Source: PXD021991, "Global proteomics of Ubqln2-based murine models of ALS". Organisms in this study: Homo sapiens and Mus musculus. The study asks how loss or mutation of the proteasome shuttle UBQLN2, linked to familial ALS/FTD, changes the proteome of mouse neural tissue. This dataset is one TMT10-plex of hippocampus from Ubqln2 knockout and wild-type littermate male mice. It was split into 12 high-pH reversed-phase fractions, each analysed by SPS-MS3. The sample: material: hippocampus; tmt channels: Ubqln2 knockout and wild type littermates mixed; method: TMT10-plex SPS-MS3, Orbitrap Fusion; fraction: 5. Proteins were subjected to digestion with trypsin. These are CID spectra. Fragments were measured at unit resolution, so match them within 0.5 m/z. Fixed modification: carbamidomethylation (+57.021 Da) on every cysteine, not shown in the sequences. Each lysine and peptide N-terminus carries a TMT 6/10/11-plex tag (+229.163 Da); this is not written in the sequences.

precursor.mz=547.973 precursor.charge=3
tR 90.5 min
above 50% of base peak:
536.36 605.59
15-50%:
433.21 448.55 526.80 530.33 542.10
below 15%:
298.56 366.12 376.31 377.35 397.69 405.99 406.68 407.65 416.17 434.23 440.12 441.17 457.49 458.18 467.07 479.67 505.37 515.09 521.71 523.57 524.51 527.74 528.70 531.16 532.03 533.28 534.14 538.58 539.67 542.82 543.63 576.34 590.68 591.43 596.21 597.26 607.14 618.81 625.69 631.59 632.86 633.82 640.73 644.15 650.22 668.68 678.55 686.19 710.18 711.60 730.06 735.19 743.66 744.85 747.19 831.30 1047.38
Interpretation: WNVTTTNYGK
Confidence: 99%
Could also be: none in contention
Mods: only the fixed ones
Calculated mass: 1640.8928 Da
Matched intensity: 40%
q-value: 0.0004
Neutral mass: 1640.897 Da
Residues whose order the peaks leave open: W1-N2, V3-T5, T6-N7
Assignments:
- y1, 376.31
- y2, 433.21
- y2 M+1, 434.23
- b7++, 523.57
- b2, 530.33
- b2 M+1, 531.16
- parent-H2O+++, 542.10
- y3, 596.21
- b8++, 605.59
- b9++, 633.82
- b5, 831.30